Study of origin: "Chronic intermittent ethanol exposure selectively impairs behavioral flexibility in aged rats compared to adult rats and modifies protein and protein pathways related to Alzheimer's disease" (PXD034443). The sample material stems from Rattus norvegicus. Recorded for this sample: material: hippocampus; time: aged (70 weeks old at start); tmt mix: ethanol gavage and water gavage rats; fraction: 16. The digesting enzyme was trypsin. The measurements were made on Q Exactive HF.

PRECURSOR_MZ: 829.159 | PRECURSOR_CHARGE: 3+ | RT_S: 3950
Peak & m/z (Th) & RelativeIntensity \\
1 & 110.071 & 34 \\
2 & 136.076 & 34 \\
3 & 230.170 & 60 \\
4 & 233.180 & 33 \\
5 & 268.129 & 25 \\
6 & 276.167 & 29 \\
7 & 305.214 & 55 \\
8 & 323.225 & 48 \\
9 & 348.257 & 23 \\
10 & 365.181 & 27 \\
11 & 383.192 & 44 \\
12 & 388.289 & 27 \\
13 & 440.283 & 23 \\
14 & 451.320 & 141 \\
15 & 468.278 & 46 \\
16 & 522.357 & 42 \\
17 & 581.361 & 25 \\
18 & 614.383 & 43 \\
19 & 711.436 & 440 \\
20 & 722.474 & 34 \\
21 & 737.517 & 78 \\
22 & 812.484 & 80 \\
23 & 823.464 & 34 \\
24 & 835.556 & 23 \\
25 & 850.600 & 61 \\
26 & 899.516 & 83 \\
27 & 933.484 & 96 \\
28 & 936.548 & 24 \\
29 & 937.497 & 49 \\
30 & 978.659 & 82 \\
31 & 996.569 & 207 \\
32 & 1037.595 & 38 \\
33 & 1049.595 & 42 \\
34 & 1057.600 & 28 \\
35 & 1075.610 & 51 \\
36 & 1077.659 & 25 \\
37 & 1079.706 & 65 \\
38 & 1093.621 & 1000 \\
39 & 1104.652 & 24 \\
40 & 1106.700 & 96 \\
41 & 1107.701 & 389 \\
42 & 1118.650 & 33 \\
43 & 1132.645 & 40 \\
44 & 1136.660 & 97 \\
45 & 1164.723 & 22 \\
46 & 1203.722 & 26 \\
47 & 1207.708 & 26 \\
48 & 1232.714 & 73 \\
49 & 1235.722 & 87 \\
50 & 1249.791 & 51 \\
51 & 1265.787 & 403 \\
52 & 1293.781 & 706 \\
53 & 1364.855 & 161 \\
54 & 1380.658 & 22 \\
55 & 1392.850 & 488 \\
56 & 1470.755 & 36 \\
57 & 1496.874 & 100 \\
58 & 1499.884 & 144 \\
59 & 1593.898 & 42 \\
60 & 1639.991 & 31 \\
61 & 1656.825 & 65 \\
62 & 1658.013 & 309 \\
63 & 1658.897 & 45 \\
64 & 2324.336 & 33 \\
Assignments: 451.32 = y1 +K[TMTpro], 614.38 = y2 +Y, 711.44 = y3 +P, 812.48 = y4 +T, 899.52 = y5 +S, 996.57 = y6 +P, 1093.62 = y7 +P, 737.52 = b1 +[TMTpro]-K[TMTpro], 850.60 = b2 +I, 978.66 = b3 +Q, 1107.70 = b4 +E, 1293.78 = b5 +W, 1392.85 = b6 +V, 936.55 = b11++, 1075.61 = y7-H2O, 1079.71 = a4, 1265.79 = a5, 1364.86 = a6, 383.19 = int. PPST, 136.08 = Y immonium, 305.21 = tag ion
Top candidate: [TMTpro]-K[TMTpro]IQEWVPPSTPYK[TMTpro], probability 0.99
PTMs: a TMTpro tag on the N-terminus, a TMTpro tag on K1 and a TMTpro tag on K13 | Calculated monoisotopic mass: 2484.4562 Da | Intensity explained: 68% | Bonds covered: 12 of 12 | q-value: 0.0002 | Neutral mass: 2484.455 Da